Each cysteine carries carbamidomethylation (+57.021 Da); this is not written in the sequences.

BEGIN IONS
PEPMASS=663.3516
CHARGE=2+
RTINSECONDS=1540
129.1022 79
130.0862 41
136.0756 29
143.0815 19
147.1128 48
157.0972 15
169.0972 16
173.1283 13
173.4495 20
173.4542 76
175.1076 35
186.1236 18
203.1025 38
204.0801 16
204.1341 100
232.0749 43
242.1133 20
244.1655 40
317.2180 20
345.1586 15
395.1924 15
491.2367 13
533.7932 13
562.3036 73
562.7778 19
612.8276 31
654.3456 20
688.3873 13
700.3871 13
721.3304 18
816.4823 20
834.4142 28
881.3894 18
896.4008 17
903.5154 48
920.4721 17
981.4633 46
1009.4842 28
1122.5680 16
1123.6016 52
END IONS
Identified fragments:
  129.1022 y1-H2O
  130.0862 y1-NH3
  136.0756 imm. Y
  147.1128 y1
  175.1076 a2
  186.1236 y2-H2O
  203.1025 b2
  204.1341 y2
  242.1133 b3-H2O
  317.2180 y3
  533.7932 y9 2+
  562.3036 y10 2+
  612.8276 y11 2+
  654.3456 p-H2O 2+
  688.3873 y6
  816.4823 y7
  896.4008 b8
  903.5154 y8
  1009.4842 b9
  1122.5680 b10
  1123.6016 y10
Best hit: TTGYSKEELIGK, probability 0.99
Mods: none | Chemical formula: C58H96N14O21 | Bond coverage: 10 of 11 | Protein's organism: Sulfurospirillum multivorans | Observed mass: 1324.689 Da

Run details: Organisms in this study: Sulfurospirillum multivorans and Sulfurospirillum cavolei NBRC 109482. Conditions of this sample: material: cells; extract: crude extract, short SDS gel cleanup. The proteins underwent trypsin digestion. The mass spectrometer used was Orbitrap Fusion, with HCD as the fragmentation method.